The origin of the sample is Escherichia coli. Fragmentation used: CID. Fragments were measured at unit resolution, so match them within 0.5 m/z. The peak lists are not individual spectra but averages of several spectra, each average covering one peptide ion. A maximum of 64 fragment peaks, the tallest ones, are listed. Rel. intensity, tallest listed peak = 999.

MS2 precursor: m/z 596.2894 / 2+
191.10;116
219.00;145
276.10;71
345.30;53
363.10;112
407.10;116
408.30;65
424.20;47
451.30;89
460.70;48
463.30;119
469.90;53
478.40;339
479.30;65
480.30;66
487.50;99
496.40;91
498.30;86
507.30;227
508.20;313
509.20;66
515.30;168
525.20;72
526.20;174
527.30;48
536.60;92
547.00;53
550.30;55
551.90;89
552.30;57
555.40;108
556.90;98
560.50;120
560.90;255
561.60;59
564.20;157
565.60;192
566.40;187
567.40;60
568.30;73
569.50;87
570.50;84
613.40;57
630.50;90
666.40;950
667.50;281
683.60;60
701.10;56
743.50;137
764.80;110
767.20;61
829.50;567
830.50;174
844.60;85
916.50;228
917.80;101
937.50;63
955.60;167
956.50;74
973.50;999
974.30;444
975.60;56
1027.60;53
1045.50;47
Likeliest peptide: AFGSYSTAM[+15.9949]LK
Certainty: 99%
Mods: oxidation on M9
Formula: C53H82N12O17S
Share of listed intensity explained: 57%
Bonds covered: 9 of 10
Source protein: D-amino acid dehydrogenase (dadA, P0A6J5)
Order not shown by the fragments: M9-L10
What each peak is:
191.10;116 "a2"
219.00;145 "b2"
276.10;71 "b3"
345.30;53 "b4-H2O"
363.10;112 "b4"
407.10;116 "y3"
408.30;65 "?"
424.20;47 "?"
451.30;89 "?"
460.70;48 "?"
463.30;119 "?"
469.90;53 "?"
478.40;339 "y4"
479.30;65 "y4 13C"
480.30;66 "?"
487.50;99 "y9 2+"
496.40;91 "?"
498.30;86 "a5"
507.30;227 "?"
508.20;313 "b5-H2O"
509.20;66 "b5-H2O 13C"
515.30;168 "?"
525.20;72 "?"
526.20;174 "b5"
527.30;48 "b5 13C"
536.60;92 "?"
547.00;53 "?"
550.30;55 "?"
551.90;89 "?"
552.30;57 "?"
555.40;108 "?"
556.90;98 "?"
560.50;120 "?"
560.90;255 "y10 2+"
561.60;59 "?"
564.20;157 "?"
565.60;192 "?"
566.40;187 "?"
567.40;60 "?"
568.30;73 "?"
569.50;87 "?"
570.50;84 "?"
613.40;57 "b6"
630.50;90 "?"
666.40;950 "y6"
667.50;281 "y6 13C"
683.60;60 "?"
701.10;56 "?"
743.50;137 "?"
764.80;110 "?"
767.20;61 "?"
829.50;567 "y7"
830.50;174 "y7 13C"
844.60;85 "?"
916.50;228 "y8"
917.80;101 "?"
937.50;63 "?"
955.60;167 "?"
956.50;74 "?"
973.50;999 "y9"
974.30;444 "?"
975.60;56 "?"
1027.60;53 "b10-H2O"
1045.50;47 "b10"